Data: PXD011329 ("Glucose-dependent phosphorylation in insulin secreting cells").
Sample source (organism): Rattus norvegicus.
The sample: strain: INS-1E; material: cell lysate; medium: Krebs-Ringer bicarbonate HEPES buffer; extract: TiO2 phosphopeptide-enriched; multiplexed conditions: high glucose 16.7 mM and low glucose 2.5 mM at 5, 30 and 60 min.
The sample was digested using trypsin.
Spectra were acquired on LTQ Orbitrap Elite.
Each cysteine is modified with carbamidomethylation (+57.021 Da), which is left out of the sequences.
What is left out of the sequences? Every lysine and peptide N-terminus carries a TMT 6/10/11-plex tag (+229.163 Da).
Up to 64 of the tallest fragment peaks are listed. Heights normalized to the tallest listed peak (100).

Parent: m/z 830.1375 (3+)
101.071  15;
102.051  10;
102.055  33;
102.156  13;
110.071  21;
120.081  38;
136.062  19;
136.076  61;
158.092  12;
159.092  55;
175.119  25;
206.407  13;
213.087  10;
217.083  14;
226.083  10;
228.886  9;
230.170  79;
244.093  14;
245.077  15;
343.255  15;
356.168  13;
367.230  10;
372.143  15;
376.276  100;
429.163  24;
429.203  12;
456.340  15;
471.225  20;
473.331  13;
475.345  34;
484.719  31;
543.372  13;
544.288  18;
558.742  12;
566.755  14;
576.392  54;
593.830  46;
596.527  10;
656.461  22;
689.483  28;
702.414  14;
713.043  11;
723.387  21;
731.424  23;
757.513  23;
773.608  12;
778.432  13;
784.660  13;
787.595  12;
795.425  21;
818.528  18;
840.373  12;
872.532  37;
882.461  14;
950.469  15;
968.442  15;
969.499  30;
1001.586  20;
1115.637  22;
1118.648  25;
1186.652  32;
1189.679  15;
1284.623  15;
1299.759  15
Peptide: LISLTDENALAGNEELTVK
Conf.: confident
Modified residues: only the fixed ones; Formula: C103[13C]8H188N24[15N]2O37; Error: +2.8 ppm; Matched intensity: 42%; Bond coverage: 16 of 18; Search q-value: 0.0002; From protein: Endoplasmin (Hsp90b1, Q66HD0); Protein positions: 117-135; Species: Rattus norvegicus
Labelled peaks: 102.055 is imm. E | 230.170 is intact tag | 343.255 is b1+ | 376.276 is y1+ | 456.340 is b2+ | 475.345 is y2+ | 543.372 is b3+ | 576.392 is y3+ | 656.461 is b4+ | 689.483 is y4+ | 757.513 is b5+ | 818.528 is y5+ | 872.532 is b6+ | 1001.586 is b7+ | 1115.637 is b8+ | 1118.648 is y8+ | 1186.652 is b9+ | 1189.679 is y9+ | 1299.759 is b10+